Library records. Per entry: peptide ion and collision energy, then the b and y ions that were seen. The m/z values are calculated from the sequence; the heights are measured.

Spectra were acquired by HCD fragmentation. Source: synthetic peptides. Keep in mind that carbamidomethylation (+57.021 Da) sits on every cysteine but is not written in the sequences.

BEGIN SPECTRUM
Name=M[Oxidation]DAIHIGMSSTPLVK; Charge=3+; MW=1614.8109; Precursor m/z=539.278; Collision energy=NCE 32
147.113;0.52 [y1]
228.663;0.11 [y4²⁺]
246.181;0.33 [y2]
263.070;0.21 [b2]
292.628;0.13 [b5²⁺]
334.107;0.18 [b3]
349.171;0.02 [b6²⁺]
359.265;0.04 [y3]
377.681;0.18 [b7²⁺]
447.191;0.16 [b4]
456.318;0.80 [y4]
460.250;0.03 [y9²⁺]
516.792;0.04 [y10²⁺]
557.366;0.17 [y5]
580.757;0.03 [b11²⁺]
584.250;0.32 [b5]
585.321;0.37 [y11²⁺]
641.863;0.10 [y12²⁺]
644.398;0.26 [y6]
677.382;0.17 [y13²⁺]
697.334;0.05 [b6]
731.430;0.70 [y7]
734.895;0.22 [y14²⁺]
754.355;0.11 [b7]
862.470;0.31 [y8]
919.492;1.00 [y9]
1032.576;0.23 [y10]
1160.507;0.03 [b11]
1169.635;0.04 [y11]
END SPECTRUM

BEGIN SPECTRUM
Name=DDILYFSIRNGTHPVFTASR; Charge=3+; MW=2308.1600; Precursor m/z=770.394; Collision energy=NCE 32
175.119;0.11 [y1]
231.061;0.14 [b2]
344.145;0.54 [b3]
389.216;0.15 [y7²⁺]
434.236;0.04 [y4]
457.229;0.17 [b4]
457.746;0.06 [y8²⁺]
581.304;0.22 [y5]
620.293;0.05 [b5]
671.852;0.05 [y12²⁺]
680.373;0.08 [y6]
728.394;0.06 [y13²⁺]
766.878;0.06 [b13²⁺]
767.361;0.05 [b6]
771.910;0.31 [y14²⁺]
777.425;0.73 [y7]
815.405;0.04 [b14²⁺]
845.445;0.63 [y15²⁺]
914.484;0.08 [y8]
926.976;1.00 [y16²⁺]
983.518;0.49 [y17²⁺]
1186.596;0.05 [y11]
1395.690;0.10 [b12]
1532.749;0.06 [b13]
END SPECTRUM

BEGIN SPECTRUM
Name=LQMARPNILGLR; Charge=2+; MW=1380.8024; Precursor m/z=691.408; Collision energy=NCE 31
175.119;1.00 [y1]
242.150;0.69 [b2]
288.203;0.04 [y2]
345.224;0.11 [y3]
373.190;0.15 [b3]
391.748;0.03 [y7²⁺]
406.216;0.03 [b7²⁺]
444.228;0.04 [b4]
458.309;0.11 [y4]
462.758;0.08 [b8²⁺]
469.798;0.03 [y8²⁺]
505.317;0.12 [y9²⁺]
547.811;0.12 [b10²⁺]
570.837;0.11 [y10²⁺]
571.393;0.04 [y5]
600.329;0.37 [b5]
604.353;0.02 [b11²⁺]
634.866;0.08 [y11²⁺]
685.436;0.03 [y6]
782.488;0.92 [y7]
811.424;0.09 [b7]
924.508;0.14 [b8]
1037.592;0.21 [b9]
1094.614;0.23 [b10]
1207.698;0.37 [b11]
END SPECTRUM

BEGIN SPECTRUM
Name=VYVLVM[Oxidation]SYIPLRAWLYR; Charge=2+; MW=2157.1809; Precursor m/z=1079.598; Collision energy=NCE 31
175.119;0.95 [y1]
263.139;0.92 [b2]
338.182;0.10 [y2]
362.207;1.00 [b3]
451.266;0.10 [y3]
475.292;0.60 [b4]
537.814;0.07 [y8²⁺]
574.360;0.17 [b5]
637.346;0.09 [y4]
675.888;0.30 [y10²⁺]
708.383;0.24 [y5]
719.404;0.24 [y11²⁺]
721.395;0.05 [b6]
761.429;0.06 [b13²⁺]
1074.621;0.19 [y8]
1084.575;0.05 [b9]
1350.768;0.05 [y10]
1521.850;0.08 [b13]
END SPECTRUM

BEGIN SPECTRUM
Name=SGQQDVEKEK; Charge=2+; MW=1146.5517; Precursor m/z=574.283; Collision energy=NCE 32
145.061;1.00 [b2]
147.113;0.91 [y1]
273.119;0.91 [b3]
276.155;0.66 [y2]
401.178;0.23 [b4]
404.250;0.79 [y3]
502.256;0.08 [y8²⁺]
516.205;0.26 [b5]
530.767;0.14 [y9²⁺]
533.293;0.60 [y4]
615.273;0.08 [b6]
632.361;0.49 [y5]
744.316;0.10 [b7]
747.388;0.81 [y6]
875.447;0.45 [y7]
1001.453;0.07 [b9]
END SPECTRUM

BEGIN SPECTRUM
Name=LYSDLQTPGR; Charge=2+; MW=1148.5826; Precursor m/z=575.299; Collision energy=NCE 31
175.119;0.02 [y1]
232.140;0.01 [y2]
277.155;0.16 [b2]
329.193;0.17 [y3]
336.195;0.01 [y6²⁺]
364.187;0.03 [b3]
430.241;0.18 [y4]
479.214;0.05 [b4]
518.757;0.01 [y9²⁺]
558.299;0.22 [y5]
592.298;0.01 [b5]
671.383;0.22 [y6]
720.356;0.01 [b6]
786.410;0.17 [y7]
821.404;0.01 [b7]
873.442;1.00 [y8]
1036.506;0.13 [y9]
END SPECTRUM

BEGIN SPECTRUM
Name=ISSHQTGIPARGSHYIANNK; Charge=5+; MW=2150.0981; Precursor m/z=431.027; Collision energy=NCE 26
147.113;0.20 [y1]
201.123;0.18 [b2]
213.111;0.04 [b4²⁺]
261.156;0.08 [y2]
356.175;0.08 [b7²⁺]
361.695;0.26 [y6²⁺]
375.199;0.14 [y3]
402.551;0.04 [b12³⁺]
410.883;0.05 [y11³⁺]
430.225;0.20 [y7²⁺]
431.562;0.41 [b13³⁺]
443.234;0.75 [y12³⁺]
446.236;1.00 [y4]
477.248;0.17 [b14³⁺]
480.928;0.05 [y13³⁺]
499.936;0.08 [y14³⁺]
502.251;0.14 [y9²⁺]
531.602;0.20 [b15³⁺]
533.618;0.35 [y15³⁺]
559.320;0.73 [y5]
576.304;0.31 [y16³⁺]
615.821;0.07 [y11²⁺]
621.991;0.16 [y17³⁺]
664.347;1.00 [y12²⁺]
711.342;0.19 [b7]
722.383;0.23 [y6]
749.400;0.08 [y14²⁺]
END SPECTRUM

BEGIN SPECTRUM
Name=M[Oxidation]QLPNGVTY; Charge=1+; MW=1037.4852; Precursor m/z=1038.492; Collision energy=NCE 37
182.081;0.05 [y1]
276.101;1.00 [b2]
283.129;0.23 [y2]
389.185;0.85 [b3]
650.314;0.19 [y6]
657.302;0.03 [b6]
763.398;0.02 [y7]
END SPECTRUM

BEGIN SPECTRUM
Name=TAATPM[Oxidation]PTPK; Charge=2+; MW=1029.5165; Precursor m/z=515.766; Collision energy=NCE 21
173.092;0.81 [b2]
244.129;0.34 [b3]
244.166;0.06 [y2]
343.681;0.10 [y6²⁺]
345.177;0.51 [b4]
345.213;0.06 [y3]
429.723;0.10 [y8²⁺]
465.242;0.06 [y9²⁺]
686.354;1.00 [y6]
787.402;0.37 [y7]
858.439;0.97 [y8]
END SPECTRUM

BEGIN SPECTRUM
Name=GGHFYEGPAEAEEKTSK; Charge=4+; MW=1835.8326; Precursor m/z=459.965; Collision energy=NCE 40
115.050;0.03 [b2]
147.113;0.30 [y1]
234.145;0.30 [y2]
252.109;1.00 [b3]
296.669;0.03 [y5²⁺]
335.193;0.41 [y3]
361.190;0.06 [y6²⁺]
363.852;0.26 [y10³⁺]
396.709;0.22 [y7²⁺]
399.178;0.56 [b4]
461.230;0.09 [y8²⁺]
463.287;0.26 [y4]
496.748;0.21 [y9²⁺]
535.239;0.06 [b15³⁺]
545.275;0.18 [y10²⁺]
562.241;0.25 [b5]
573.786;0.04 [y11²⁺]
592.330;0.28 [y5]
691.283;0.06 [b6]
721.373;0.25 [y6]
748.305;0.12 [b7]
792.410;0.45 [y7]
921.452;0.19 [y8]
992.490;0.18 [y9]
END SPECTRUM

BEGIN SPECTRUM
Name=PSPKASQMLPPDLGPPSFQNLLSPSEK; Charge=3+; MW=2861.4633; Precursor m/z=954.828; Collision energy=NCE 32
147.113;0.14 [y1]
185.092;0.19 [b2]
276.155;0.09 [y2]
282.145;0.05 [b3]
363.187;0.10 [y3]
410.240;0.07 [b4]
414.208;0.07 [b8²⁺]
460.240;0.93 [y4]
470.750;0.06 [b9²⁺]
519.276;0.05 [b10²⁺]
547.272;0.58 [y5]
568.309;0.05 [b6]
625.316;0.05 [b12²⁺]
625.325;0.05 [y11²⁺]
660.356;0.19 [y6]
673.851;0.09 [y12²⁺]
681.858;0.03 [b13²⁺]
696.367;0.11 [b7]
710.369;0.04 [b14²⁺]
722.378;1.00 [y13²⁺]
750.888;0.06 [y14²⁺]
773.440;0.07 [y7]
807.421;0.04 [b16²⁺]
807.430;0.04 [y15²⁺]
827.408;0.22 [b8]
887.483;0.15 [y8]
913.470;0.11 [y17²⁺]
924.472;0.10 [b18²⁺]
940.492;0.97 [b9]
961.997;0.67 [y18²⁺]
1015.542;0.09 [y9]
1037.545;0.07 [b10]
1162.610;0.08 [y10]
1249.625;0.13 [b12]
1249.642;0.13 [y11]
1250.649;0.09 [b24²⁺]
1346.695;0.28 [y12]
1362.709;0.07 [b13]
1419.730;0.19 [b14]
1443.748;0.21 [y13]
1500.769;0.14 [y14]
1613.853;0.04 [y15]
1728.880;0.03 [y16]
1825.933;0.03 [y17]
END SPECTRUM